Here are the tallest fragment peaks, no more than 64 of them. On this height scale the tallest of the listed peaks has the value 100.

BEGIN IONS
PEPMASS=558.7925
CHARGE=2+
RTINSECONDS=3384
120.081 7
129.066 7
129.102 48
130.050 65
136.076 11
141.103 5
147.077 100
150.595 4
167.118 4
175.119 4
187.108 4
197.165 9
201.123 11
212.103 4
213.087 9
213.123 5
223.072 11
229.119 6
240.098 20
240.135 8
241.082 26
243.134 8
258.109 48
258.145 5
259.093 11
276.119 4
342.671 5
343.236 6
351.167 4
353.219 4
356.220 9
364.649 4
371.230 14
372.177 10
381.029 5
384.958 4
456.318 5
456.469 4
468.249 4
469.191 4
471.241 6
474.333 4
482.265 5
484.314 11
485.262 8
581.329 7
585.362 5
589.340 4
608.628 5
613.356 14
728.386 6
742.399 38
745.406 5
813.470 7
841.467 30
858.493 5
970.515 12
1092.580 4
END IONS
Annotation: y1-H2O+ 129.066 | y1-NH3+ 130.050 | y1+ 147.077 | internal-EV-CO 201.123 | internal-EV 229.119 | b2-H2O+ 240.135 | internal-EL 243.134 | y2-H2O+ 258.109 | b2+ 258.145 | y2-NH3+ 259.093 | y2+ 276.119 | a3+ 343.236 | b3-H2O+ 353.219 | internal-ELL 356.220 | b3+ 371.230 | internal-LEE 372.177 | a4+ 456.318 | b4+ 484.314 | internal-ELLE 485.262 | a5+ 585.362 | b5+ 613.356 | b6+ 742.399 | a7+ 813.470 | b7+ 841.467 | b8+ 970.515
ID: KELLEEVEQ, probability 0.99
PTMs: none
Monoisotopic mass: 1115.5710 Da
Error: -0.5 ppm
Explained intensity: 64%
Cleavages seen: 7 of 8
Order not fixed by the main ion series: K1-E2

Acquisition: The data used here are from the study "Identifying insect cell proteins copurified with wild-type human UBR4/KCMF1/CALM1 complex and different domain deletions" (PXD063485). Taxonomy: Trichoplusia ni. Sample conditions: strain: High Five cells; material: purified recombinant human UBR4/KCMF1/CALM1 complex with copurified insect proteins; extract: HisTrap affinity and size-exclusion purification. Proteolysis was carried out with Asp-N. Instrument: Orbitrap Exploris 480 (fragmentation by HCD).